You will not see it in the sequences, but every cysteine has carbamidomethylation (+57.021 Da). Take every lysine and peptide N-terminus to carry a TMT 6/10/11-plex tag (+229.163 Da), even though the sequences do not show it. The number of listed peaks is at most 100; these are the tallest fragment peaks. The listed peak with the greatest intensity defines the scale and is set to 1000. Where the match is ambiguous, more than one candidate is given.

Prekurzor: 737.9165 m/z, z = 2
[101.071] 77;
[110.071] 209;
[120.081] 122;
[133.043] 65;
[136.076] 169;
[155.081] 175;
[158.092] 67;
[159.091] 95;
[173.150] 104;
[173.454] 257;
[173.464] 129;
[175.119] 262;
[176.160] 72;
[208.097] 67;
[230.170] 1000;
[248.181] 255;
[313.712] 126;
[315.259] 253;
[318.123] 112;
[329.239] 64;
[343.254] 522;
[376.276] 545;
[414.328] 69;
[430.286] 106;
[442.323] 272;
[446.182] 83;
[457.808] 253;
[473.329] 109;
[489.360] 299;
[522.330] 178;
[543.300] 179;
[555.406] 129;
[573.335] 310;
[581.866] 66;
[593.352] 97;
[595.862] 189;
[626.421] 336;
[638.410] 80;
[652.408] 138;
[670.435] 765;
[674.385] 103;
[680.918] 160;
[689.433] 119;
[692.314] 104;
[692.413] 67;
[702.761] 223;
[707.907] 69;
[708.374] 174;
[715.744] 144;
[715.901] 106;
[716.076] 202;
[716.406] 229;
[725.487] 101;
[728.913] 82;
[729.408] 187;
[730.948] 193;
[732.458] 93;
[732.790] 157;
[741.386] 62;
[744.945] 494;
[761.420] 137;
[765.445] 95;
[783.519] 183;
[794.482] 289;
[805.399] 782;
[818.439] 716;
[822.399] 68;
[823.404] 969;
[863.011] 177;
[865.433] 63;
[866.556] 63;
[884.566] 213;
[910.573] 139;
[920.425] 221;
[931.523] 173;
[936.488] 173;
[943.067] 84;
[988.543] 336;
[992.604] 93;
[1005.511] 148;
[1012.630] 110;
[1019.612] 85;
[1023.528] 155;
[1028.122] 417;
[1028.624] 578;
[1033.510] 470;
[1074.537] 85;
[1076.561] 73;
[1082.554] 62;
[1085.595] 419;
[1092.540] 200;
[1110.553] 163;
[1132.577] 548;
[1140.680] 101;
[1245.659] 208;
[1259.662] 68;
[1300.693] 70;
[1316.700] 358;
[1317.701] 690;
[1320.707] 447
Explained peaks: 230.170 (whole tag) | 805.399 (y6) | 670.435 (b4) | 1132.577 (y9) | 343.254 (b1) | 1033.510 (y8) | 442.323 (b2) | 175.119 (y1) | 315.259 (a1) | 920.425 (y7) | 884.566 (b6) | 729.408 (prec-NH3(2+)) | 783.519 (b5) | 555.406 (b3) | 318.123 (y2-NH3) | 1012.630 (b7) | 692.314 (y5) | 1140.680 (b8) | 446.182 (y3-NH3) | 728.913 (prec-H2O(2+)) | 101.071 (Imm-Q) | 414.328 (a2) | 158.092 (y1-NH3) | 133.043 (Imm-C(cam)) | 866.556 (b6-H2O)
Ranking:
1. LVLDLTQQCR	99%
PTMs: only the fixed ones
Theoretical neutral mass: 1473.8176 Da
Mass error: +0.5 ppm
Explained intensity: 31%
Backbone bonds with an ion: 9 of 9
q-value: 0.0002
Protein match: Thioredoxin domain-containing protein 16 (TXNDC16, Q9P2K2)
Species: Homo sapiens
Residues whose order the peaks leave open: none

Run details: Sample origin: Homo sapiens. Experimental condition: material: sperm from semen; clinical group: normal. Proteolytic enzyme: trypsin. Instrument = Orbitrap Fusion; fragmentation = HCD.